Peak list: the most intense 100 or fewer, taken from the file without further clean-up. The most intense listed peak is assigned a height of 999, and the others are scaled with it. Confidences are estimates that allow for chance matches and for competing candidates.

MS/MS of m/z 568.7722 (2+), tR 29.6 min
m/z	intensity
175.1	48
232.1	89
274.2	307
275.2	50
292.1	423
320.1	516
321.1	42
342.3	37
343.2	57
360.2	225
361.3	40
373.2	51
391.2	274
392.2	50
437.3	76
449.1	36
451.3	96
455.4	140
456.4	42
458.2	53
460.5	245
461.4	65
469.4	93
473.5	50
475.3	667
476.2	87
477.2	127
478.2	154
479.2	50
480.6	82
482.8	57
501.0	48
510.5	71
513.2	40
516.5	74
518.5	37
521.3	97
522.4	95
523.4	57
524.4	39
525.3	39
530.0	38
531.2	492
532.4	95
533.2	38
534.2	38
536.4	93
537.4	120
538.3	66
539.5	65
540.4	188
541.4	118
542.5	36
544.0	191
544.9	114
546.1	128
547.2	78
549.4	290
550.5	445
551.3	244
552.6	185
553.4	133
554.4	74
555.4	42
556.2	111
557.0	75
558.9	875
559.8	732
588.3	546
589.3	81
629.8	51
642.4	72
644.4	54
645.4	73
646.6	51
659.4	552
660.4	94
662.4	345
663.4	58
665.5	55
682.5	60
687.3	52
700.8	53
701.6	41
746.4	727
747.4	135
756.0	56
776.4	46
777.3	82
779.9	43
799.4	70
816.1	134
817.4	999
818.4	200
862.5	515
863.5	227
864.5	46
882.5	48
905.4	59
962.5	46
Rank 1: [Carbamidomethyl]-DFASALDQGR
Confidence: 80%
Not ruled out: D[Carbamidomethyl]FASALDQGR [10%]
Protein's organism: Mycobacterium tuberculosis
Observed mass: 1135.530 Da
Ions assigned (first sequence):
175.1,y1
232.1,y2
292.1,a2
320.1,b2
342.3,y3-H2O
343.2,y3-NH3
360.2,y3
361.3,y3 M+1
373.2,b3-H2O
391.2,b3
392.2,b3 M+1
458.2,y4-NH3
475.3,y4
476.2,y4 M+1
478.2,b4
479.2,b4 M+1
521.3,a5
531.2,b5-H2O
532.4,b5-H2O M+1
549.4,b5
588.3,y5
589.3,y5 M+1
642.4,y6-NH3
644.4,b6-H2O
659.4,y6
660.4,y6 M+1
662.4,b6
663.4,b6 M+1
746.4,y7
747.4,y7 M+1
777.3,b7
799.4,y8-H2O
817.4,y8
818.4,y8 M+1
905.4,b8
962.5,b9

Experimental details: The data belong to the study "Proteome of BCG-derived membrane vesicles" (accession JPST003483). The sample was sourced from Mycobacterium tuberculosis variant bovis BCG. Proteolytic enzyme: trypsin. Source instrument: LTQ Orbitrap Velos Pro. Fragment masses are of low resolution, good to about 0.5 m/z.